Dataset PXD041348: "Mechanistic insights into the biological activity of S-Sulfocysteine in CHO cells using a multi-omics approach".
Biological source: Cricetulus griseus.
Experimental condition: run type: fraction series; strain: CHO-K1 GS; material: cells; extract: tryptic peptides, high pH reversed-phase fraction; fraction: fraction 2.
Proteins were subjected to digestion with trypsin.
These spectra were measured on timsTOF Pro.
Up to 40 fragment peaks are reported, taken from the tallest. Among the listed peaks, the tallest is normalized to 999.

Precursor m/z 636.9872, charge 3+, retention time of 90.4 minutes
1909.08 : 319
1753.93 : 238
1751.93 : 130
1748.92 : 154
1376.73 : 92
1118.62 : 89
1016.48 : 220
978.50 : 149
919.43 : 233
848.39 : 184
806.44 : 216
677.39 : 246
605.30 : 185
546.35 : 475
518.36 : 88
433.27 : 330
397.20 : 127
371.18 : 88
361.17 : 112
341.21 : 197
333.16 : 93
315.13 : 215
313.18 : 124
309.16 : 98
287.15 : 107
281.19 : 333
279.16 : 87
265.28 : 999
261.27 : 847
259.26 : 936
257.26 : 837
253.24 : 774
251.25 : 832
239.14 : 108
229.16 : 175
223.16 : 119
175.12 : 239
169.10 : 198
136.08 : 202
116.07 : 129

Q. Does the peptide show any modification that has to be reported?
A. Yes, it has a TMTpro tag on the N-terminus.

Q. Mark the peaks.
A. 175.12 is y1; 315.13 is int(ANE); 433.27 is b1; 518.36 is a2; 546.35 is b2; 605.30 is y5; 677.39 is b3; 806.44 is b4; 848.39 is y7; 919.43 is y8; 1016.48 is y9

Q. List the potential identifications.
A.
1. (+304.21)-QLMESPANEMTPTR - 99%

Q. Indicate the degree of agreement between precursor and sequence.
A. Referenced to the computed m/z of 636.9875, the error is -0.4 ppm.

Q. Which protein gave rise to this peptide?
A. Cytosol aminopeptidase (Lap3, A0A098KXE1), residues 201 to 214; the same sequence is also encoded elsewhere (other genes: 3).

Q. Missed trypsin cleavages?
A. The peptide contains none.

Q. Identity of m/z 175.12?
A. For m/z 175.12, the assignment is y1: the last residue (R), charge 1+.